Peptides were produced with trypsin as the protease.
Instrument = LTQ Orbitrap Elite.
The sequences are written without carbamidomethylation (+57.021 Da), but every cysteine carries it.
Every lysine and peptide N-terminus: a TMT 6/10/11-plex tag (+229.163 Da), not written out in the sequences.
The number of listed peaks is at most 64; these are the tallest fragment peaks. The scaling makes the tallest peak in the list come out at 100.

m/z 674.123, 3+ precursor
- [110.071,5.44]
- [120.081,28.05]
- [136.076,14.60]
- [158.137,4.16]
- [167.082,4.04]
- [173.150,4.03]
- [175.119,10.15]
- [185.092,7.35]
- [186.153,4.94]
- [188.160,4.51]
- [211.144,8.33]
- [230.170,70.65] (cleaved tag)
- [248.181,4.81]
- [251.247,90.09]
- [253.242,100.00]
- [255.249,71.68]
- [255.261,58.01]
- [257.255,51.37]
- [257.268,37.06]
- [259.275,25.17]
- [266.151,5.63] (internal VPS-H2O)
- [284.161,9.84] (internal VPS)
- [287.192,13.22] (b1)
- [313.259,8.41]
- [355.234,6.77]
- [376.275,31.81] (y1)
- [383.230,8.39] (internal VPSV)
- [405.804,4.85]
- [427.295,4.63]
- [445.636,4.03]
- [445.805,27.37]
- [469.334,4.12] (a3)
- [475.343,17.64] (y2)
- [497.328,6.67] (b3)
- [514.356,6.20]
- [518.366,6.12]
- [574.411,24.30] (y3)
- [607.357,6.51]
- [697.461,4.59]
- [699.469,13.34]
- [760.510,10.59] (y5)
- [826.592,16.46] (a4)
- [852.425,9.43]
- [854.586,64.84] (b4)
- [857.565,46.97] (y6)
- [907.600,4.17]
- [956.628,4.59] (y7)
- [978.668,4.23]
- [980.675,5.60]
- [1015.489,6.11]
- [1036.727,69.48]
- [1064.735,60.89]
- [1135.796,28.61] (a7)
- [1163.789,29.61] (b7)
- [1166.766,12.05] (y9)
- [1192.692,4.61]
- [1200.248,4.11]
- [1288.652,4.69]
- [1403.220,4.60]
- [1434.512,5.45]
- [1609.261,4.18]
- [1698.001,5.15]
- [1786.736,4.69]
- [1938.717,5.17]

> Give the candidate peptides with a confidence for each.
GPLKPLVPSVVVK
Chance of being right: 99%
Not ruled out: none found

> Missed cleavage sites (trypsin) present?
No missed sites.